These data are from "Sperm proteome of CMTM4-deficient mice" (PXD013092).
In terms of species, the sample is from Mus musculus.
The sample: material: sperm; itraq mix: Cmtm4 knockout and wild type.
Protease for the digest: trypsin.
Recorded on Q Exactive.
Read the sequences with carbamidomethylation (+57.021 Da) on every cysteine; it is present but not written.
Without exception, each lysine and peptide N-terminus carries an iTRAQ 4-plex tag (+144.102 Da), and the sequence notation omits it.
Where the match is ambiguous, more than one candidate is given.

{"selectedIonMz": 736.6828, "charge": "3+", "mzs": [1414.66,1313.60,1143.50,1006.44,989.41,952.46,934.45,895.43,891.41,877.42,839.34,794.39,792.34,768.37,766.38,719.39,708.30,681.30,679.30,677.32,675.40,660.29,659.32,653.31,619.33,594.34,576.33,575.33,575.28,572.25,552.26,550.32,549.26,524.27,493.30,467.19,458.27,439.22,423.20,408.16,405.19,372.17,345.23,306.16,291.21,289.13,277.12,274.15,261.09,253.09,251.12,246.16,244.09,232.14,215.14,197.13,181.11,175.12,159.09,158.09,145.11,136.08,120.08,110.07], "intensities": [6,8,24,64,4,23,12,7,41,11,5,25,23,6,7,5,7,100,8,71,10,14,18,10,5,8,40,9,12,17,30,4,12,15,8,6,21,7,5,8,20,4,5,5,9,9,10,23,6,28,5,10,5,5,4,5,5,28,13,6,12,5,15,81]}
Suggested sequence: EMFEITGLHDVDQGWMR
Posterior probability: 0.99
Competing matches: none found
PTMs: only the fixed ones
Calculated mass: 2207.0261 Da
Error: +0.2 ppm
Share of listed intensity explained: 81%
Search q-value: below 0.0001
Measured neutral mass: 2207.027 Da
Residues the ladder does not order: G14-W15
Explained peaks:
- 110.07: imm H
- 120.08: imm F
- 145.11: whole tag
- 158.09: y1-NH3
- 159.09: imm W
- 175.12: y1
- 197.13: int(IT-H2O)
- 215.14: int(IT)
- 244.09: int(DQ)
- 246.16: a1
- 253.09: int(HD)
- 274.15: b1
- 277.12: int(FE)
- 289.13: y2-NH3
- 306.16: y2
- 372.17: int(QGW)
- 405.19: b2
- 408.16: int(MFE)
- 423.20: int(GLHD)
- 467.19: int(HDVD)
- 524.27: a3
- 549.26: y4
- 552.26: b3
- 572.25: y9^2
- 653.31: a4
- 659.32: b10^2
- 660.29: y5-NH3
- 677.32: y5
- 681.30: b4
- 792.34: y6
- 794.39: b5
- 877.42: b6-H2O
- 891.41: y7
- 895.43: b6
- 934.45: b7-H2O
- 952.46: b7
- 989.41: y8-NH3
- 1006.44: y8
- 1143.50: y9
- 1313.60: y11
- 1414.66: y12